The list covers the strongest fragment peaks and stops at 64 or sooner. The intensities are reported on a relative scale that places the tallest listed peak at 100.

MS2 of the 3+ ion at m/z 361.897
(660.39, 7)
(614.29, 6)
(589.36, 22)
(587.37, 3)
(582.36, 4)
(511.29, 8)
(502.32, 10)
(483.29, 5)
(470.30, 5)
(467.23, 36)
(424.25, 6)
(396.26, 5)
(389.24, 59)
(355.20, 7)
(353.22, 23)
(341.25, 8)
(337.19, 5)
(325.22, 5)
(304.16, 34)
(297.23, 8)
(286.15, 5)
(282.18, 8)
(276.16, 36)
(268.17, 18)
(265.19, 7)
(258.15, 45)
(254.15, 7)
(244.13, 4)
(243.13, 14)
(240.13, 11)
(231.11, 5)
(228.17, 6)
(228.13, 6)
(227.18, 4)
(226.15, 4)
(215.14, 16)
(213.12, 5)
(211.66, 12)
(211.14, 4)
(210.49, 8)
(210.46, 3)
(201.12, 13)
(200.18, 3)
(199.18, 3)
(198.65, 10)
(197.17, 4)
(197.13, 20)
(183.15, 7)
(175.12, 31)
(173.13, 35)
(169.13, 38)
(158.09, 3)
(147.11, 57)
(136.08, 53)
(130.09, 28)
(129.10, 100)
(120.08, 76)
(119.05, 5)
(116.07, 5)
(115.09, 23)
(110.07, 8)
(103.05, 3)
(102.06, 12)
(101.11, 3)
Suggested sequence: VKPVASILEK (confident)
Chemical formula: C50H90N12O14
Bond coverage: 8 of 9
Residues the ladder does not order: V1-K2
Peaks accounted for: 101.11 -> immonium K, 102.06 -> immonium E, 129.10 -> y1-H2O, 130.09 -> y1-NH3, 147.11 -> y1, 200.18 -> a2, 211.14 -> b2-NH3, 228.17 -> b2, 258.15 -> y2-H2O, 268.17 -> internal-PVA, 276.16 -> y2, 297.23 -> a3, 325.22 -> b3, 355.20 -> internal-PVAS, 389.24 -> y3, 396.26 -> b8-NH3++, 502.32 -> y4, 582.36 -> b6, 589.36 -> y5, 660.39 -> y6

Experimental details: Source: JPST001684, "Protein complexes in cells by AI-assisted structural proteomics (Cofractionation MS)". Species sampled: Bacillus subtilis subsp. subtilis str. 168. The sample: strain: 168. Protease for the digest: trypsin. Acquired on Q Exactive.